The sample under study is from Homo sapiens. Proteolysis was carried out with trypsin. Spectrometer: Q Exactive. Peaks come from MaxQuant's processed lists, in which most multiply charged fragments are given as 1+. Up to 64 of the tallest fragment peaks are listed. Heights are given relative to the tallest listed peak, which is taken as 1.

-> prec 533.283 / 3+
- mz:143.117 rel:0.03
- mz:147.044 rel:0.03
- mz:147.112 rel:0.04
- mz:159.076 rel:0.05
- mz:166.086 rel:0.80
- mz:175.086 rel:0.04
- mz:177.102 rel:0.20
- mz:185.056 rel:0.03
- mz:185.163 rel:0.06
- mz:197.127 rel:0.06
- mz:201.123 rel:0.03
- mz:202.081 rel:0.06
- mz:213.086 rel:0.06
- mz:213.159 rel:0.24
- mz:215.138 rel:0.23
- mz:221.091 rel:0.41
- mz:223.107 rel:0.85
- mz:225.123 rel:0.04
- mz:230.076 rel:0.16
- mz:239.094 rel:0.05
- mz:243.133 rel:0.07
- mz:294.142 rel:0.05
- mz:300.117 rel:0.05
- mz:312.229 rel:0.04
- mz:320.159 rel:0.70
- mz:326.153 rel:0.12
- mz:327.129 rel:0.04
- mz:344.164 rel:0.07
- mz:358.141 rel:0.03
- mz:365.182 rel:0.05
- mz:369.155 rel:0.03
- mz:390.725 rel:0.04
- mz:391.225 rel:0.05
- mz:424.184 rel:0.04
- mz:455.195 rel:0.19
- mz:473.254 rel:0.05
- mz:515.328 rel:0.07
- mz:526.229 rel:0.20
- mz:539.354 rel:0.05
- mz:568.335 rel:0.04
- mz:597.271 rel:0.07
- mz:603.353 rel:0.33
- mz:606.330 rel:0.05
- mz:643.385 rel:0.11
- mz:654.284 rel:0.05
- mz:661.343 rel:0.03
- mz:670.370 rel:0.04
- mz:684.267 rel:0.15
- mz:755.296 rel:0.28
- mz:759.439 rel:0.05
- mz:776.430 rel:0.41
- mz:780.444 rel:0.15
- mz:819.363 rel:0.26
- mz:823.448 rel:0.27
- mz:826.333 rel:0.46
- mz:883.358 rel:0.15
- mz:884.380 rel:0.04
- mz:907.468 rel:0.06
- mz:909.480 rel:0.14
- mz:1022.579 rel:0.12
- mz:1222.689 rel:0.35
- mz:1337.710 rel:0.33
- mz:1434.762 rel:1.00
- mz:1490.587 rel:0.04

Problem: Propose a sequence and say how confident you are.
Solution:
1) YPDSILEHQIQVR, near certain, 99%

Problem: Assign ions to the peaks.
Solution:
m/z 300.117: internal-PDS
m/z 358.141: b3-H2O
m/z 390.725: y6^2
m/z 515.328: y4
m/z 568.335: y9^2
m/z 643.385: y5
m/z 780.444: y6
m/z 909.480: y7
m/z 1022.579: y8
m/z 1222.689: y10
m/z 1337.710: y11
m/z 1434.762: y12

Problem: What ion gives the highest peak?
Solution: The peak at m/z 1434.762 is assigned to y12, which represents the last 12 residues (PDSILEHQIQVR), charge 1+.